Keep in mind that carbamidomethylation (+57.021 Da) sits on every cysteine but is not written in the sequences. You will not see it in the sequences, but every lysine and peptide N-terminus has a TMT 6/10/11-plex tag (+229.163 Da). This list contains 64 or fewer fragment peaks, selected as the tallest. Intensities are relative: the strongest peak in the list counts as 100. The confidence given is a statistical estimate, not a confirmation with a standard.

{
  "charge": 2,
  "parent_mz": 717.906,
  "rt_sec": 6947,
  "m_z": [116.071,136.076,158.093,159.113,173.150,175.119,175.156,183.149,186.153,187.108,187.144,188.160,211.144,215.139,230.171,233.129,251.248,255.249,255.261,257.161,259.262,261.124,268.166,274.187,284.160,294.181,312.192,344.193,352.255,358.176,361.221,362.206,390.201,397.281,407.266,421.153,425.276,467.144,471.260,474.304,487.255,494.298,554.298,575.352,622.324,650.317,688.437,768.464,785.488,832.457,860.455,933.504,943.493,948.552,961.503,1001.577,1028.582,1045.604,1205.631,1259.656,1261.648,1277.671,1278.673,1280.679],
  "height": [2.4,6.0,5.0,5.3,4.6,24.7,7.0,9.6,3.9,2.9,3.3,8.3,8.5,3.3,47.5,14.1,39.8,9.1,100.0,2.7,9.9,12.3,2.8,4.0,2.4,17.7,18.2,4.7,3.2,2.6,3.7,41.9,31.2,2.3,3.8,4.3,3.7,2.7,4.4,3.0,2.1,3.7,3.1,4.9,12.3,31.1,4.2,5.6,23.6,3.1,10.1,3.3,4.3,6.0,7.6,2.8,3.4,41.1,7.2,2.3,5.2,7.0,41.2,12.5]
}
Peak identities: 175.119 (y1 +R), 274.187 (y2 +V), 361.221 (y3 +S), 474.304 (y4 +I), 575.352 (y5 +T), 688.437 (y6 +L), 785.488 (y7 +P), 948.552 (y8 +Y), 1045.604 (y9 +P), 390.201 (b1 +C), 487.255 (b2 +P), 650.317 (b3 +Y), 860.455 (b5 +PL), 961.503 (b6 +T), 158.093 (y1-NH3), 257.161 (y2-NH3), 344.193 (y3-NH3), 768.464 (y7-NH3), 1028.582 (y9-NH3), 943.493 (b6-H2O), 362.206 (a1), 622.324 (a3), 832.457 (a5), 933.504 (a6), 294.181 (int PLT-H2O), 312.192 (int PLT), 358.176 (int PYP), 425.276 (int PLTI), 471.260 (int PYPL), 136.076 (imm Y), 230.171 (cleaved tag)
Matches:
1. CPYPLTISVR [secure]
Formula: C62[13C]4H108N15[15N]O17S
Calculated mass: 1433.7904 Da
Intensity explained: 52%
Bond coverage: 9 of 9
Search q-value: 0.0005
Source protein: SUEL-type lectin domain-containing protein (MGAL_10B065918, A0A8B6CG91)

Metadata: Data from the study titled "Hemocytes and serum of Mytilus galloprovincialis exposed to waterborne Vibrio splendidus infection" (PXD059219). organism=Mytilus galloprovincialis. Digest: trypsin. Which instrument? LTQ Orbitrap Elite.